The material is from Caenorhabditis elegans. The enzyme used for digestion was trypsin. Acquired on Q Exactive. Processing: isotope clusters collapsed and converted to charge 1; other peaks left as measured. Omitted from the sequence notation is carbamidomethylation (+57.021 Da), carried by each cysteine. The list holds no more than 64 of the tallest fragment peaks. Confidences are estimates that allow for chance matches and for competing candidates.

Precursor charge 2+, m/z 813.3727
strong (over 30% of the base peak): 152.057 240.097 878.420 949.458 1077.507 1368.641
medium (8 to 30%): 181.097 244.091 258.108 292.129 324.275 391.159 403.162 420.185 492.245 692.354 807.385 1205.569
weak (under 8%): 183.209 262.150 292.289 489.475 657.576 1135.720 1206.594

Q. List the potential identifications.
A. EQYQQAADTVTESR (prob. 99%)

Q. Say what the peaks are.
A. 262.150 = y2 +SR, 492.245 = y4 +TE, 692.354 = y6 +TV, 807.385 = y7 +D, 878.420 = y8 +A, 949.458 = y9 +A, 1077.507 = y10 +Q, 1205.569 = y11 +Q, 1368.641 = y12 +Y, 258.108 = b2 +EQ, 240.097 = b2-H2O, 403.162 = b3-H2O, 292.129 = internal QY, 420.185 = internal QYQ